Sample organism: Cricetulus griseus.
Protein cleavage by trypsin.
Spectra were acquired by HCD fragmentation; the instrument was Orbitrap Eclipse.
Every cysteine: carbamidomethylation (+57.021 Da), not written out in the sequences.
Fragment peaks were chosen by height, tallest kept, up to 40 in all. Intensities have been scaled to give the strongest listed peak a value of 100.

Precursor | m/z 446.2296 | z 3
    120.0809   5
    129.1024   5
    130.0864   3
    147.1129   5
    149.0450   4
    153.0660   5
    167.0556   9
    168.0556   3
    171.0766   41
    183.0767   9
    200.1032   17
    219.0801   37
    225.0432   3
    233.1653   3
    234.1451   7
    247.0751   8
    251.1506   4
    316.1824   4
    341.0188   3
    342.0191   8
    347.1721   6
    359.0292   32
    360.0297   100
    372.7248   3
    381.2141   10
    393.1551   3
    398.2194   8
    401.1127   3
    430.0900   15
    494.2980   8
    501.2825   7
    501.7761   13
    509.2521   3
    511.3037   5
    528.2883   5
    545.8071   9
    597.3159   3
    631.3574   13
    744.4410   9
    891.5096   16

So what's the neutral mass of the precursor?
In daltons, 1335.667, from (m/z − 1.00728) × 3.

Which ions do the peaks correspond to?
147.1129: y(1); 234.1451: y(2); 381.2141: y(3); 494.2980: y(4); 631.3574: y(5); 316.1824: y(5)^2+; 744.4410: y(6); 372.7248: y(6)^2+; 891.5096: y(7); 545.8071: y(9)^2+; 247.0751: b(2); 129.1024: y(1)-H2O; 130.0864: y(1)-NH3; 501.2825: y(8)-H2O^2+; 501.7761: y(8)-NH3^2+; 219.0801: a(2); 347.1721: AQF internal; 398.2194: FIH internal; 511.3037: FIHI internal; 120.0809: immonium F

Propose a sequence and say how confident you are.
DMAQFIHIFSK (confidence 99%)

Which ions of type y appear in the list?
y1, y2, y3, y4, y5, y6, y7 and y9.

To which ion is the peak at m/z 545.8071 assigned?
m/z 545.8071 is due to y(9)^2+, that is, the last 9 residues (AQFIHIFSK), charge 2+.

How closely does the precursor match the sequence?
The calculated value is m/z 446.2288, and the resulting error is +1.8 ppm.